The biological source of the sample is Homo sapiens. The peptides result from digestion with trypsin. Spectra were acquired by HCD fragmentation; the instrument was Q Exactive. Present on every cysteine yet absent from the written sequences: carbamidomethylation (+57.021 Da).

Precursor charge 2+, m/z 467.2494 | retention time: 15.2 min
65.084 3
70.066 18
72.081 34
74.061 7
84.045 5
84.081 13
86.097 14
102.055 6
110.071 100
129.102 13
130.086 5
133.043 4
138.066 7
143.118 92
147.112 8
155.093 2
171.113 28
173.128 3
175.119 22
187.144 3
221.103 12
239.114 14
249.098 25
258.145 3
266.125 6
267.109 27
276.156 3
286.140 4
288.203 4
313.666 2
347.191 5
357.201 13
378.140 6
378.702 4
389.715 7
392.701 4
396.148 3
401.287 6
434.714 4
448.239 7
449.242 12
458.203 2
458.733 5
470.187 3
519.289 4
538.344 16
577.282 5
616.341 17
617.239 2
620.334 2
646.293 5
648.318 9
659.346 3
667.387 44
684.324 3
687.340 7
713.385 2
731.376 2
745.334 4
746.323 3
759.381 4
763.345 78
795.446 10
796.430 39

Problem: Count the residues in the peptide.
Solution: Number of residues: 7.

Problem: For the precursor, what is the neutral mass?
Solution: Taking the proton mass 1.00728 off the m/z and then multiplying by 2 gives 932.484 Da.

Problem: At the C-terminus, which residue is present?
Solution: It is arginine (R).

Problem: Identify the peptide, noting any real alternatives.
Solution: HQ[Deamidated]EHILR
Estimated probability: 0.99

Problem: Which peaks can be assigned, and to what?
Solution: 110.071 [immonium H], 667.387 [y5], 796.430 [y6], 267.109 [b2], 249.098 [b2-H2O], 175.119 [y1], 538.344 [y4], 239.114 [a2], 86.097 [immonium L/I], 389.715 [y6-H2O++], 378.140 [b3-H2O], 401.287 [y3], 102.055 [immonium E], 458.733 [p-NH3++], 646.293 [b5], 84.045 [immonium E-H2O], 288.203 [y2], 759.381 [b6], 396.148 [b3]

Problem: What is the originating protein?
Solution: Transcription intermediary factor 1-beta (TRIM28, Q13263), residues 341 to 347.

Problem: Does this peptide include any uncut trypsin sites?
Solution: None present.

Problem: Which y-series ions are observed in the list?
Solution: y1, y2, y3, y4, y5 and y6.